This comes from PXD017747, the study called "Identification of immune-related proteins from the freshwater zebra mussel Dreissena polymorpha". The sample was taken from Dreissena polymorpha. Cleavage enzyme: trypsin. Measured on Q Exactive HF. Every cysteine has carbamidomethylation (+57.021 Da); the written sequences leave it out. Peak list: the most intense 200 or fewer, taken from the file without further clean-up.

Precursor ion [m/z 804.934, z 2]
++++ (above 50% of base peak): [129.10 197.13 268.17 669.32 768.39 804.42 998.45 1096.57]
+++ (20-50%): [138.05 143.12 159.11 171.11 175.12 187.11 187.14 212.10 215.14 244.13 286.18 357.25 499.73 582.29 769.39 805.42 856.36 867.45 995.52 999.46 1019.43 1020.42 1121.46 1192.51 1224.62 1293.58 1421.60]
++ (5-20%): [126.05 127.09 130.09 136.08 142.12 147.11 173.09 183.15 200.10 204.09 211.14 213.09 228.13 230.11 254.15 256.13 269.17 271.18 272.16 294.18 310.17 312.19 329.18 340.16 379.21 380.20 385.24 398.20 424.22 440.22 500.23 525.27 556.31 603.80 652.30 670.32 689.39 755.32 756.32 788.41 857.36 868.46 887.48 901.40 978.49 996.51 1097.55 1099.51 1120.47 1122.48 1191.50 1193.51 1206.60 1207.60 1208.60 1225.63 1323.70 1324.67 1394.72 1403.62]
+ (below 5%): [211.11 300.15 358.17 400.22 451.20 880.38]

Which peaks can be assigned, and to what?
129.10 is y1-H2O; 130.09 is y1-NH3; 136.08 is immonium Y; 143.12 is AV-CO internal; 147.11 is y1; 171.11 is AV internal; 173.09 is TA internal; 187.14 is a2; 197.13 is b2-H2O; 212.10 is QT-H2O internal; 215.14 is b2; 228.13 is VQ internal; 230.11 is QT internal; 254.15 is TAV-H2O internal; 268.17 is b3-H2O; 269.17 is b3-H2O M+1; 272.16 is TAV internal; 286.18 is b3; 310.17 is y2; 329.18 is VQT internal; 357.25 is a4; 385.24 is b4; 400.22 is TAVQ internal; 424.22 is y3; 525.27 is y4; 582.29 is y5; 603.80 is y11-H2O 2+; 652.30 is y6-NH3; 669.32 is y6; 670.32 is y6 M+1; 768.39 is y7; 769.39 is y7 M+1; 867.45 is y8; 868.46 is y8 M+1; 978.49 is y9-NH3; 995.52 is y9; 1096.57 is y10; 1206.60 is y11-H2O; 1207.60 is y11-NH3; 1208.60 is y11-NH3 M+1; 1224.62 is y11; 1225.63 is y11 M+1; 1323.70 is y12; 1394.72 is y13

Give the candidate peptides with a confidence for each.
1. ITAVQTQVVSGTNYK | secure, 99%
Looks chimeric with: SVGATATYTCSEGFR, charge 2, m/z 803.86; its peaks: 175.12 is y1; 187.11 is b2; 244.13 is b3; 379.21 is y3; 856.36 is y7; 1019.43 is y8; 1120.47 is y9